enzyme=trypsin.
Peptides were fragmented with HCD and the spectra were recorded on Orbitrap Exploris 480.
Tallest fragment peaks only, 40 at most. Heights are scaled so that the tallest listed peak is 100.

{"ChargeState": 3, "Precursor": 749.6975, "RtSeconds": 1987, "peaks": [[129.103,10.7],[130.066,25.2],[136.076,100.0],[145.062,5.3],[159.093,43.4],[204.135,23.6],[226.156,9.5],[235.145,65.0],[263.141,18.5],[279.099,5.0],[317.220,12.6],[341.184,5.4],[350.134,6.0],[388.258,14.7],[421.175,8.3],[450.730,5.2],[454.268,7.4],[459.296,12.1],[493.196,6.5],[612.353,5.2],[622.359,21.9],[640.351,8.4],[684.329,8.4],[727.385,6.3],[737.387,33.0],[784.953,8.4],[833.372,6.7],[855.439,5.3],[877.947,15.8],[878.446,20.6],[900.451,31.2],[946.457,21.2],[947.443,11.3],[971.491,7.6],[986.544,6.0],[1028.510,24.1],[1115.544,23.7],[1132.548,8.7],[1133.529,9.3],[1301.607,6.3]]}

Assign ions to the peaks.
mz,ion
204.14,y2
317.22,y3
388.26,y4
459.30,y5
622.36,y6
737.39,y7
900.45,y8
450.73,y8++
971.49,y9
1028.51,y10
1115.54,y11
877.95,y16++
263.14,b2
493.20,b4
833.37,b7
946.46,b8
1132.55,b9
129.10,y1-H2O
235.15,a2
145.06,internal-SG
226.16,internal-PK
279.10,internal-YD
341.18,internal-DPK
350.13,internal-AYD
421.18,internal-DYAA
454.27,internal-PKDL
640.35,internal-PKDLW
727.39,internal-PKDLWS
136.08,immonium Y
159.09,immonium W
878.45,y16++ 13C

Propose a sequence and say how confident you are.
YVDDPKDLWSGAYDYAAIGK
Match probability: 0.99

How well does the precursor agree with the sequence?
The m/z calculates to 749.6917, so the error is +7.8 ppm.

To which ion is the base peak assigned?
m/z 136.076 is assigned as immonium Y, that is, the immonium ion of tyrosine.

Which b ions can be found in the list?
b2, b4, b7, b8 and b9.